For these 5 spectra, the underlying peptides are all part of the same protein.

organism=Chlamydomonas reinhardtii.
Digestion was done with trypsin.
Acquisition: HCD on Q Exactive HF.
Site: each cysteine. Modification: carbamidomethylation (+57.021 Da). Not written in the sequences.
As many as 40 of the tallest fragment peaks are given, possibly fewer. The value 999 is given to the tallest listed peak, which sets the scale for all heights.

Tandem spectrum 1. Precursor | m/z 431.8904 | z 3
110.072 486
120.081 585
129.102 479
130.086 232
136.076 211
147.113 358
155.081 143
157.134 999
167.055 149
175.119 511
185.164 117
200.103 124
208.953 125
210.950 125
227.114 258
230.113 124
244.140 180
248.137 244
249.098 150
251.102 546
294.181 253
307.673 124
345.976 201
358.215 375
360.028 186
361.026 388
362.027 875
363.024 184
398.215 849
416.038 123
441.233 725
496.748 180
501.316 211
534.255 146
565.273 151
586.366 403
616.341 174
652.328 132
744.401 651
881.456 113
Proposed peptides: {"SRPGPFTQEFK": "high, 99%"}
Peak assignments: 120.081 imm(F), 129.102 y1-H2O, 130.086 y1-NH3, 147.113 y1, 227.114 b2-NH3, 244.140 b2, 248.137 b5²⁺, 294.181 y2, 398.215 b4, 534.255 y4-NH3, 565.273 b10-H2O²⁺, 652.328 y5
Looks chimeric with: ALVEHGADVNLR (3+, m/z 431.90): 175.119 y1, 501.316 y4, 616.341 y5, 744.401 y7, 881.456 y8

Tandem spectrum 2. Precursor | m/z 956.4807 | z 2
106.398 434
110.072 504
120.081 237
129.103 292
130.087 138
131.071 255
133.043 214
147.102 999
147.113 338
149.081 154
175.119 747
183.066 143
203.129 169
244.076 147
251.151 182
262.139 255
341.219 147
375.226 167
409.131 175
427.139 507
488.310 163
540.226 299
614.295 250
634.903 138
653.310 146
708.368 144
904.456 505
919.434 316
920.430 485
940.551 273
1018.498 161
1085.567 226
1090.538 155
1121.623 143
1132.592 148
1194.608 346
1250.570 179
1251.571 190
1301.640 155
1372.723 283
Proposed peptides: {"ECHLLQLQDTADILDK": "high, 99%"}
Peak assignments: 110.072 imm(H), 129.103 y1-H2O, 130.087 y1-NH3, 133.043 imm(C(cam)), 147.113 y1, 262.139 y2, 375.226 y3, 409.131 b3-H2O, 427.139 b3, 488.310 y4, 540.226 b4, 653.310 b5, 1018.498 y9, 1372.723 y12

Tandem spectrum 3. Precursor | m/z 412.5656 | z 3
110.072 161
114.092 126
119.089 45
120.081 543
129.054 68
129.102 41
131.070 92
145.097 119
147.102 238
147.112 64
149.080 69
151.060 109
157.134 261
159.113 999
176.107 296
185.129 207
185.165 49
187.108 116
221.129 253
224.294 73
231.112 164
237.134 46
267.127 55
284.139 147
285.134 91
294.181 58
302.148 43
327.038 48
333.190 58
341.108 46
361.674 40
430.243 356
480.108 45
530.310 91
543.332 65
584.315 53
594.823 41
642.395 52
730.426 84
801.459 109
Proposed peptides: {"SVFTASLVHFK": "high, 99%"}
Peak assignments: 110.072 imm(H), 120.081 imm(F), 129.102 y1-H2O, 147.112 y1, 159.113 a2, 187.108 b2, 294.181 y2, 530.310 y4, 730.426 y6, 801.459 y7

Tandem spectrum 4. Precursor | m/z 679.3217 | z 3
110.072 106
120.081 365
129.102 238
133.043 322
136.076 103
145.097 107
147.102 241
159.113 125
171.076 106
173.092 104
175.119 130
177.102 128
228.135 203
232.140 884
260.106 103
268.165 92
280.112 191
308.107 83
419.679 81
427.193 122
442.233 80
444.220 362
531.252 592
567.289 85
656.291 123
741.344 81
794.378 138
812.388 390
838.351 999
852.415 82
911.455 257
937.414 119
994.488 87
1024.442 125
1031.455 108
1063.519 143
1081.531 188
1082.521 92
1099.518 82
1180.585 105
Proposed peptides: {"ATLSGHSSAVTSVCFSPDGR": "high, 99%"}
Peak assignments: 110.072 imm(H), 120.081 imm(F), 133.043 imm(C(cam)), 145.097 a2, 173.092 b2, 175.119 y1, 232.140 y2, 260.106 internal VC, 268.165 b3-H2O, 280.112 internal CF-CO, 308.107 internal CF, 419.679 y7²⁺, 427.193 y4-NH3, 444.220 y4, 531.252 y5, 567.289 b6, 794.378 b9-H2O, 812.388 b9, 838.351 y7, 911.455 b10, 937.414 y8, 994.488 b11-H2O, 1024.442 y9, 1081.531 b12-H2O, 1180.585 b13-H2O

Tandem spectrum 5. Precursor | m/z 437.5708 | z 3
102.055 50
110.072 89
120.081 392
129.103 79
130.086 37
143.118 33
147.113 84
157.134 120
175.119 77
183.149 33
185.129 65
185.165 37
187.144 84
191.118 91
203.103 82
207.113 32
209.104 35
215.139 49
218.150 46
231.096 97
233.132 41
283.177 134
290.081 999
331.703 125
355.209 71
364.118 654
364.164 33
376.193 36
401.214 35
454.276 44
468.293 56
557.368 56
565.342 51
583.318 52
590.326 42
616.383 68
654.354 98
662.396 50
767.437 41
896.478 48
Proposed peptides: {"LATEELAEVHAK": "high, 99%"}
Peak assignments: 102.055 imm(E), 110.072 imm(H), 129.103 y1-H2O, 130.086 y1-NH3, 147.113 y1, 157.134 a2, 185.129 b2, 218.150 y2, 355.209 y3, 376.193 y10³⁺, 454.276 y4, 583.318 y5, 654.354 y6, 767.437 y7, 896.478 y8

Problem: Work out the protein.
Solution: Uncharacterized protein (CHLRE_08g364000v5, A0A2K3DGQ3).